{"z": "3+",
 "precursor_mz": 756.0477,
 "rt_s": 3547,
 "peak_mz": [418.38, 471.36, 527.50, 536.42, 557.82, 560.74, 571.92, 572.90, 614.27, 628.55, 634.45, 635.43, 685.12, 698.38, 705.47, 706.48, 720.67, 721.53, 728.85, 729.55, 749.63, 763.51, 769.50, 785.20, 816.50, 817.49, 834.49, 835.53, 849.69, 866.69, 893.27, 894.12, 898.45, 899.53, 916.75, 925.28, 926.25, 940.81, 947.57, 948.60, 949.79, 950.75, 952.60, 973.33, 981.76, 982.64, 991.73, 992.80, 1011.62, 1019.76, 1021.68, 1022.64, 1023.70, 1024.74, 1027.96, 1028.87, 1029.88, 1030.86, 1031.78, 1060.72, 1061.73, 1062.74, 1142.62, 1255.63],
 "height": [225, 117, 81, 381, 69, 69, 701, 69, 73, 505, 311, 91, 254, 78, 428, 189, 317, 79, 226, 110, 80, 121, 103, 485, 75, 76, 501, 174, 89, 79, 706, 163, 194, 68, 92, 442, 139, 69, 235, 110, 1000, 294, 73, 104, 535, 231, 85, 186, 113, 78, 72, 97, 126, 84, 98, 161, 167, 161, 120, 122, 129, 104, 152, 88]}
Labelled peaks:
| m/z | ion |
|---|---|
| 698.38 | y5 |
| 769.50 | y6 +A |
| 898.45 | y7 +E |
| 1011.62 | y8 +I |
| 925.28 | y16++ |
| 418.38 | b1 +(+304.21)-L |
| 634.45 | b3 +SE |
| 536.42 | b7++ |
| 1142.62 | b8 +A |
| 571.92 | b8++ |
| 1255.63 | b9 +L |
| 628.55 | b9++ |
| 685.12 | b10++ +I |
| 749.63 | b11++ +E |
| 785.20 | b12++ +A |
| 866.69 | b13++ +Y |
| 973.33 | b15++ +VN |
| 635.43 | b3 iso1 |
| 899.53 | y7 iso1 |
Potential peptides:
1) (+304.21)-LSEEASQALIEAYVNM(+15.99)R with a sodium ion in place of a proton (+21.982 Da) (unlocalised): fairly high, 90%
Protein: DNA replication licensing factor MCM4 (Mcm4, A6JSR9)

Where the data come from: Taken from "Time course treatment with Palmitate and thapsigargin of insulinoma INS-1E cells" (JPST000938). Sampled organism(s): Rattus rattus. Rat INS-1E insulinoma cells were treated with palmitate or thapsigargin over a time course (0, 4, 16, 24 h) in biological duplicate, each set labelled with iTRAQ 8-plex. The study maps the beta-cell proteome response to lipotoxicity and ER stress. The sample: material: INS-1E insulinoma cells; strain: INS-1E. Proteolysis was carried out with trypsin. Fragmentation was carried out by CID, with LTQ Orbitrap Velos as the instrument. Low-resolution MS/MS; allow 0.5 m/z on fragment masses.